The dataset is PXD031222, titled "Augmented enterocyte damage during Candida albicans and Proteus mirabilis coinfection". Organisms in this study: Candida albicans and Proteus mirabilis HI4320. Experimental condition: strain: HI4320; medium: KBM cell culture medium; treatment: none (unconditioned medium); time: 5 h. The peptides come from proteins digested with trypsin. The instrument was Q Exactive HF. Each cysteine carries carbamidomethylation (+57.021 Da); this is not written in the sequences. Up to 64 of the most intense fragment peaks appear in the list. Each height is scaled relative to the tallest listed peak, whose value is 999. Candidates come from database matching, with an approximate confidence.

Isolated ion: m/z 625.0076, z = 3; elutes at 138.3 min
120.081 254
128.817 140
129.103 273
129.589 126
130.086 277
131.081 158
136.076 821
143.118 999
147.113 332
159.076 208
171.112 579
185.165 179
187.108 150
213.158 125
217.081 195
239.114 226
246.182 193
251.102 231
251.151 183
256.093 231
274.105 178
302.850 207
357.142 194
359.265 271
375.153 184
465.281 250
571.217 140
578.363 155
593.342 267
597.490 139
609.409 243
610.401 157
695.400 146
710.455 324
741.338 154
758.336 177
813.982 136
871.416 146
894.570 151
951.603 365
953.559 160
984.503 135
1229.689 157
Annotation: {"y1-H2O": 129.103, "y1-NH3": 130.086, "internal TG-CO": 131.081, "immonium Y": 136.076, "a2": 143.118, "y1": 147.113, "internal TG": 159.076, "b2": 171.112, "internal LV-CO": 185.165, "internal LV": 213.158, "internal TD": 217.081, "internal TH": 239.114, "y2": 246.182, "internal HL": 251.151, "internal GTD-H2O": 256.093, "internal GTD": 274.105, "y3": 359.265, "internal TGTD": 375.153, "internal LTHL": 465.281, "y5": 609.409, "y6": 710.455, "b8-H2O": 741.338, "y8": 894.570, "y9": 951.603, "y11": 1229.689}
First choice: VATGTDVDYGALTHLLVK
Est. probability: 99%
Could also be: -
Modified residues: none | Chemical formula: C84H137N21O27 | Monoisotopic mass: 1871.9993 Da | Precursor mass error: +0.9 ppm | Intensity explained: 70% | Backbone bonds with an ion: 9 of 17 | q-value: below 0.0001 | Protein match: Probable malate:quinone oxidoreductase (mqo, B4F088) | Protein positions: 177-194 | Precursor neutral mass: 1872.001 Da